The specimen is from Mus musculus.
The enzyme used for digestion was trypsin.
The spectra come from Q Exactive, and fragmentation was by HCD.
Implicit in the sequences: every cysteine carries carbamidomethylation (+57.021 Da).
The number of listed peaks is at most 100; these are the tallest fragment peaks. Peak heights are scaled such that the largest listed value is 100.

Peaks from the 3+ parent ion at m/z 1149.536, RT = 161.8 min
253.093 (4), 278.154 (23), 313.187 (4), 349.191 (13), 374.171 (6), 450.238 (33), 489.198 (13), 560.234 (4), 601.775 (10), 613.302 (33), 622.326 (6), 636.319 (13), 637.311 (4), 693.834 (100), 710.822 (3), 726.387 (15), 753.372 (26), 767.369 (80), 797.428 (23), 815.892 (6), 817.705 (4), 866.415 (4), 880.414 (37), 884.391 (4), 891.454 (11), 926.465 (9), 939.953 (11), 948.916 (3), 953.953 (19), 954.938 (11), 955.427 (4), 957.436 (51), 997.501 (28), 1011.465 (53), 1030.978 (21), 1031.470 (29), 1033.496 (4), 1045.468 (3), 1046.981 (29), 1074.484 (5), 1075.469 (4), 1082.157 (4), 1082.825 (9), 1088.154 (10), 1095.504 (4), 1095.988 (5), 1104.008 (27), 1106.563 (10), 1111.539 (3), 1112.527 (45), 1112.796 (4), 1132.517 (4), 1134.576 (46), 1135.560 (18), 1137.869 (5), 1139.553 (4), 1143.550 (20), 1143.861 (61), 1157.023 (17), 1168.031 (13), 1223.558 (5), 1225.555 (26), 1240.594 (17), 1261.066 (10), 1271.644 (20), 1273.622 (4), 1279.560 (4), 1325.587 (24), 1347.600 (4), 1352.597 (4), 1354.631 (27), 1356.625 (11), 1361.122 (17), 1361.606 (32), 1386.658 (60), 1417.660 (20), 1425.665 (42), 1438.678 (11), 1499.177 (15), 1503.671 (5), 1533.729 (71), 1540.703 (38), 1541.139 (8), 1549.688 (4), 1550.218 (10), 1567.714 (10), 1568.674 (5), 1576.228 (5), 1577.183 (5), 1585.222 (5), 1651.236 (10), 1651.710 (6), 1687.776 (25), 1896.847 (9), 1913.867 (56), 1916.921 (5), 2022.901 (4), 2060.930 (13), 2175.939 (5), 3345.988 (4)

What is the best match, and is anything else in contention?
  IAQGAMYRGSVHDFPEFDANQDAEALYTAMK [high]

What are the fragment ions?
m/z 693.834: b13++
m/z 767.369: b14++
m/z 1533.729: b14
m/z 1143.861: prec-NH3+++
m/z 1386.658: b13
m/z 1913.867: y17
m/z 1011.465: b18++
m/z 957.436: y17++
m/z 1134.576: b11
m/z 1112.527: y10
m/z 1425.665: y13
m/z 1540.703: y14
m/z 880.414: b16++
m/z 613.302: y5
m/z 450.238: y4
m/z 1046.981: b19++
m/z 1031.470: y18++ 13C
m/z 997.501: y9
m/z 1104.008: b20++
m/z 1354.631: y12
m/z 1225.555: b22++
m/z 1687.776: y15
m/z 1325.587: b24++
m/z 278.154: y2
m/z 797.428: y7
m/z 1030.978: y18++
m/z 1271.644: b12
m/z 1417.660: b26++
m/z 953.953: b17++
m/z 1240.594: y11
m/z 1157.023: y20++
m/z 1361.122: b25++
m/z 1499.177: b27++
m/z 726.387: y6
m/z 636.319: b12++
m/z 489.198: internal-DFPE
m/z 349.191: y3
m/z 2060.930: y18
m/z 1168.031: b21++
m/z 1356.625: y24++
m/z 891.454: b8
m/z 1567.714: y28++
m/z 1261.066: b23++
m/z 1088.154: y29+++
m/z 926.465: y8
m/z 1896.847: y17-NH3
m/z 374.171: internal-FPE
m/z 815.892: b15++
m/z 1503.671: y26++
m/z 2175.939: y19
m/z 1585.222: b29++
m/z 1223.558: y11-NH3
m/z 1576.228: b29-H2O++
m/z 1095.504: y10-NH3
m/z 253.093: internal-HD
m/z 560.234: internal-PEFDA
m/z 1352.597: b25-NH3++
m/z 1549.688: b28++
m/z 313.187: b3
m/z 1045.468: y28+++
m/z 948.916: y17-NH3++